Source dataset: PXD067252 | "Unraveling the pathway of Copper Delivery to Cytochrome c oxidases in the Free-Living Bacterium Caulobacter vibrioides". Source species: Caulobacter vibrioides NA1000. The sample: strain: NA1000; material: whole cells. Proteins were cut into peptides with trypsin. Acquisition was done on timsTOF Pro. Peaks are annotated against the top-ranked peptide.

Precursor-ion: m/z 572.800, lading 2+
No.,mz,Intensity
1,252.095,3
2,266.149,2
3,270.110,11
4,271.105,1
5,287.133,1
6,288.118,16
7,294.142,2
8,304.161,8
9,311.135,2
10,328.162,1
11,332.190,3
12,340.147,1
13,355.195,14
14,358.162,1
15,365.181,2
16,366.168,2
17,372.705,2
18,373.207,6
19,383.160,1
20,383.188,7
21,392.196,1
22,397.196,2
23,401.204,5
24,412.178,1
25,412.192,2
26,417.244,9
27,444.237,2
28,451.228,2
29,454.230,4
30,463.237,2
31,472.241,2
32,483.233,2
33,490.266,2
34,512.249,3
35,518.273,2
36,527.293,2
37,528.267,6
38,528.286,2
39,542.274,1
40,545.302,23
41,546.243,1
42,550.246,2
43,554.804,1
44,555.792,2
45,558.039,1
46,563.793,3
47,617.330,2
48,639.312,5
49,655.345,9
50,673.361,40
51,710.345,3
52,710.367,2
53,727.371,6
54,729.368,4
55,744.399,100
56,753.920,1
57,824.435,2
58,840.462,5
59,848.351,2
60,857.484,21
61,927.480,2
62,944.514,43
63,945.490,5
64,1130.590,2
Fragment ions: 270.110 [b(3)-H2O+], 287.133 [y(2)-NH3+], 288.118 [b(3)+], 304.161 [y(2)+], 328.162 [internal AQQ], 372.705 [y(6)++], 373.207 [a(4)+], 383.188 [b(4)-H2O+], 401.204 [b(4)+], 417.244 [y(3)+], 454.230 [b(5)-H2O+], 472.241 [b(5)+], 527.293 [y(4)-H2O+], 545.302 [y(4)+], 563.793 [p-H2O++], 655.345 [y(5)-H2O+], 673.361 [y(5)+], 710.345 [b(7)-H2O+], 727.371 [y(6)-NH3+], 744.399 [y(6)+], 840.462 [y(7)-NH3+], 857.484 [y(7)+], 927.480 [y(8)-NH3+], 944.514 [y(8)+]
Proposed peptides: {"AESIAQQLER": 0.99}
Share of listed intensity explained: 77%
Cleavages seen: 7 of 9
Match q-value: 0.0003
Species: Caulobacter vibrioides
Measured neutral mass: 1143.585 Da
Specificity: one end was not made by the enzyme